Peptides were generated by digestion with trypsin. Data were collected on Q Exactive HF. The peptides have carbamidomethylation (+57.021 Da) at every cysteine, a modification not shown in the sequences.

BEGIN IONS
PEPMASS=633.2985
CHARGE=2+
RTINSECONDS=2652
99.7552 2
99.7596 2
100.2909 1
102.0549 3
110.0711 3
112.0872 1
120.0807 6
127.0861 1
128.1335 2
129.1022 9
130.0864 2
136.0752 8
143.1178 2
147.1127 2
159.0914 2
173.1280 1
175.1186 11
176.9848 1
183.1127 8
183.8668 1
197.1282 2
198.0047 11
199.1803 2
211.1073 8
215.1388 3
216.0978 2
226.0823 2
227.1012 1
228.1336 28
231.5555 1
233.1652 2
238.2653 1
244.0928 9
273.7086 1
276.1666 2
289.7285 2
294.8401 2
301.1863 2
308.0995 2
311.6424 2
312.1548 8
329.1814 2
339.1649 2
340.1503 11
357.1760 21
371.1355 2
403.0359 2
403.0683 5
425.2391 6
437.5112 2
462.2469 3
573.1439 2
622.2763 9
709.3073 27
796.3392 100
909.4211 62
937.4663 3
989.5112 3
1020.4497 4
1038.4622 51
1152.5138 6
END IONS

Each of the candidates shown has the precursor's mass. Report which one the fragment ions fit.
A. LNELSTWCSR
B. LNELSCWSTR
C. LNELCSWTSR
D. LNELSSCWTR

It is D, LNELSSCWTR. Number of matched b and y ions: 8 for A, 9 for B, 7 for C and 11 for D.

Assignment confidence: 99%
Peak annotations:
m/z 102.0549: immonium E
m/z 112.0872: immonium R-NH3
m/z 159.0914: immonium W
m/z 175.1186: y1
m/z 211.1073: b2-NH3
m/z 216.0978: internal NE-CO
m/z 226.0823: internal NE-H2O
m/z 228.1336: b2
m/z 244.0928: internal NE
m/z 276.1666: y2
m/z 329.1814: a3
m/z 339.1649: b3-H2O
m/z 340.1503: b3-NH3
m/z 357.1760: b3
m/z 462.2469: y3
m/z 622.2763: y4
m/z 709.3073: y5
m/z 796.3392: y6
m/z 909.4211: y7
m/z 1020.4497: y8-H2O
m/z 1038.4622: y8
m/z 1152.5138: y9